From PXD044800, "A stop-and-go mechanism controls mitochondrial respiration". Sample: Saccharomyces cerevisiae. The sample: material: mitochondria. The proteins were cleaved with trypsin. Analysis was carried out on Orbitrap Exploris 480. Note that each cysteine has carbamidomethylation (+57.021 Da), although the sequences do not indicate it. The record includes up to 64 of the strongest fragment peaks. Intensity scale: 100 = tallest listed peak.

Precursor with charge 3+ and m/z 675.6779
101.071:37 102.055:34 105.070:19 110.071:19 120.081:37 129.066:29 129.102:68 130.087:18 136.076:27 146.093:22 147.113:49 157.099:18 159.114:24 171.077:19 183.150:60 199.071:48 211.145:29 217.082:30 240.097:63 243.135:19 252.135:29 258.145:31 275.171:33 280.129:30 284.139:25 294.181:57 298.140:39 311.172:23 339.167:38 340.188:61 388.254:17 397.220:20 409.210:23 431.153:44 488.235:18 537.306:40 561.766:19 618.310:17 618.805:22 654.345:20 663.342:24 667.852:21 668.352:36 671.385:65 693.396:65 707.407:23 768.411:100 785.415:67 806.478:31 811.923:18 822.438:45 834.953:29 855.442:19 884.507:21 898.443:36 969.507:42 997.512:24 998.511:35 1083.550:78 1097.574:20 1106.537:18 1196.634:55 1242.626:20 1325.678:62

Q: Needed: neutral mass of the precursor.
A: Take the m/z, subtract 1.00728, multiply what remains by 3, and you get 2024.012 Da.

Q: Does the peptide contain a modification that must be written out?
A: No, none to report.

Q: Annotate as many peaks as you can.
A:
y1	147.113
y2	294.181
y3	409.210
y4	537.306
y6	707.407
y7	822.438
y8	969.507
y9	1083.550
y10	1196.634
y11	1325.678
y11^2	663.342
y13^2	768.411
y14^2	811.923
y15^2	855.442
b2	217.082
y1-H2O	129.102
y1-NH3	130.087
b2-H2O	199.071
b3-H2O	298.140
a1	102.055
internal PIE	340.188
Imm-F	120.081

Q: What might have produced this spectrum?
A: ESVSSPIELNFDAVKDFK (confidence 99%)

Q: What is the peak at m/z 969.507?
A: m/z 969.507, ion y8, the last 8 residues (FDAVKDFK), charge 1+.

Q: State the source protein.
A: Cytochrome b-c1 complex subunit 2, mitochondrial (QCR2, P07257), residues 330 to 347.